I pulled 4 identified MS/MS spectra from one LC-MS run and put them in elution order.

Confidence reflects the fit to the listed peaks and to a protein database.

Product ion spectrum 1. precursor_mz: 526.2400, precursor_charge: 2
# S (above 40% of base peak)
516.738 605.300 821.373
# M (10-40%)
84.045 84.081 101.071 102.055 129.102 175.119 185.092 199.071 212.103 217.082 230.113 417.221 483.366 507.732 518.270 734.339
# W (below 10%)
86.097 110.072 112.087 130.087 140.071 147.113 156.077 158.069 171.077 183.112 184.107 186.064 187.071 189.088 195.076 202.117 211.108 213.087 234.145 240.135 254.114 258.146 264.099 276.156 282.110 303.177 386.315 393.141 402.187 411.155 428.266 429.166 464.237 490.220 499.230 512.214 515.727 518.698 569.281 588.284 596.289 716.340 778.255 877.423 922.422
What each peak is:
y1 +R: 175.119
y2 +Q: 303.177
y3 +N: 417.221
y4 +T: 518.270
y5 +S: 605.300
y6 +E: 734.339
y7 +S: 821.373
y8 +T: 922.422
b2 +QT: 230.113
y7-H2O²⁺: 402.187
b2-H2O: 212.103
b2-NH3: 213.087
b4-NH3: 429.166
a1: 101.071
a2: 202.117
p-H2O²⁺: 516.738
internal-TS-H2O: 171.077
internal-TS: 189.088
internal-SE-H2O: 199.071
internal-SE: 217.082
immonium E-H2O: 84.045
immonium E: 102.055
immonium R-NH3: 112.087
Candidate: QTSESTNQR with an M+1 precursor
Chance of being right: 85%

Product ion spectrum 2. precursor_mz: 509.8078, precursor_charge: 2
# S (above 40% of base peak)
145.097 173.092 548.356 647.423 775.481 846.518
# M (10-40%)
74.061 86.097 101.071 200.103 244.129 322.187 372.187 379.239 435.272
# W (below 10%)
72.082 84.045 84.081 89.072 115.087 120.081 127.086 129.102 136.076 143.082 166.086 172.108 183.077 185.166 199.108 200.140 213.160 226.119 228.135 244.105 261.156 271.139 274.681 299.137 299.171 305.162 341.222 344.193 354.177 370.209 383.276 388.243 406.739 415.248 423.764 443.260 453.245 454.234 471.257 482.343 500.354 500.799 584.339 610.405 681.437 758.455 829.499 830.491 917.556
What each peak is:
y1 +F: 166.086
y2 +R: 322.187
y3 +I: 435.272
y4 +L: 548.356
y4²⁺: 274.681
y5 +V: 647.423
y6 +Q: 775.481
y6²⁺: 388.243
y7 +A: 846.518
y7²⁺: 423.764
y8 +A: 917.556
b2 +TA: 173.092
b3 +A: 244.129
b4 +Q: 372.187
b5 +V: 471.257
b6 +L: 584.339
y2-NH3: 305.162
y6-NH3: 758.455
y7-NH3: 829.499
y7-NH3²⁺: 415.248
b3-H2O: 226.119
b4-H2O: 354.177
b5-H2O: 453.245
b5-NH3: 454.234
a1: 74.061
a2: 145.097
a4: 344.193
a5: 443.260
p-H2O²⁺: 500.799
internal-AA-CO: 115.087
internal-AA: 143.082
internal-AQ-CO: 172.108
internal-VL-CO: 185.166
internal-AQ: 200.103
internal-QV-CO: 200.140
internal-VL: 213.160
internal-QV: 228.135
internal-AAQ: 271.139
internal-AQV: 299.171
internal-AAQV: 370.209
internal-LIR: 383.276
internal-VLIR: 482.343
immonium V: 72.082
immonium Q-NH3: 84.045
immonium L/I: 86.097
immonium Q: 101.071
immonium F: 120.081
Candidate: TAAQVLIRF
Chance of being right: 99%

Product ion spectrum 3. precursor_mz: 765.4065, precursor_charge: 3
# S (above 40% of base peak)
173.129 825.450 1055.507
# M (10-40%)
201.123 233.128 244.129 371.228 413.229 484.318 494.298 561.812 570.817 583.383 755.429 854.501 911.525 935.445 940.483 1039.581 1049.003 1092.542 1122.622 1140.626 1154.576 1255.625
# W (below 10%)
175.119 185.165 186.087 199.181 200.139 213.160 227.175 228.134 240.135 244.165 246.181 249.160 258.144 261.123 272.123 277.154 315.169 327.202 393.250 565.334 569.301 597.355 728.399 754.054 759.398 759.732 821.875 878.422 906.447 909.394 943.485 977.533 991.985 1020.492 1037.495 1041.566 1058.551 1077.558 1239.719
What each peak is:
y2 +VK: 246.181
y3 +F: 393.250
y4 +T: 494.298
y5 +A: 565.334
y6 +Y: 728.399
y7 +P: 825.450
y7²⁺: 413.229
y8 +D: 940.483
y9 +D: 1055.507
y10 +V: 1154.576
y11 +T: 1255.625
b2 +KE: 258.144
b3 +I: 371.228
b4 +L: 484.318
b5 +V: 583.383
b7 +GD: 755.429
b8 +V: 854.501
b9 +G: 911.525
b10 +Q: 1039.581
b11 +T: 1140.626
b11²⁺: 570.817
y9-H2O: 1037.495
b2-H2O: 240.135
b11-H2O: 1122.622
b11-H2O²⁺: 561.812
p-H2O³⁺: 759.398
p-NH3³⁺: 759.732
internal-TV-CO: 173.129
internal-LV-CO: 185.165
internal-GQ: 186.087
internal-IL-CO: 199.181
internal-TV: 201.123
internal-LV: 213.160
internal-IL: 227.175
internal-PY-CO: 233.128
internal-PY: 261.123
internal-VGD: 272.123
Candidate: KEILVGDVGQTVDDPYATFVK
Chance of being right: 99%

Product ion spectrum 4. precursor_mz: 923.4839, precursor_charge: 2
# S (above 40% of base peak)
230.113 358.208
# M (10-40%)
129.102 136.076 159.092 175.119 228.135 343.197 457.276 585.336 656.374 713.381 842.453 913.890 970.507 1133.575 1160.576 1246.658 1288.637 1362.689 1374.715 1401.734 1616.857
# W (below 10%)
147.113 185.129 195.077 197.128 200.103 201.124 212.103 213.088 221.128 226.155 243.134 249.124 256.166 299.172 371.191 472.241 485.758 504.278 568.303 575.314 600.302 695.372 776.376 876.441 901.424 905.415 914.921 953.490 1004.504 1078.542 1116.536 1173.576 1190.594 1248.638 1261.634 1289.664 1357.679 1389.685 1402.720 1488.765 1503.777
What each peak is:
y3 +KPN: 358.208
y4 +V: 457.276
y5 +Q: 585.336
y6 +A: 656.374
y7 +W: 842.453
y8 +Q: 970.507
y8²⁺: 485.758
y9 +Y: 1133.575
y10 +L: 1246.658
y11 +Q: 1374.715
y12 +E: 1503.777
b2 +TQ: 230.113
b3 +L: 343.197
b4 +E: 472.241
b5 +Q: 600.302
b6 +L: 713.381
b7 +Y: 876.441
b8 +Q: 1004.504
b9 +W: 1190.594
b10 +A: 1261.634
b11 +Q: 1389.685
b12 +V: 1488.765
b13 +K: 1616.857
y5-NH3: 568.303
y8-NH3: 953.490
y9-NH3: 1116.536
y11-NH3: 1357.679
b2-H2O: 212.103
b2-NH3: 213.088
b6-H2O: 695.372
internal-AQ: 200.103
internal-KP: 226.155
internal-QV: 228.135
internal-LE: 243.134
internal-AQV: 299.172
internal-QLE: 371.191
immonium Y: 136.076
immonium W: 159.092
Candidate: TQLEQLYQWAQVKPN
Chance of being right: 99%

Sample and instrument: Origin (species): Homo sapiens. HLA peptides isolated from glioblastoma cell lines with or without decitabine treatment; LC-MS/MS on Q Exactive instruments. Recorded for this sample: material: glioblastoma cell line cells. Tandem mass spectra were obtained by HCD.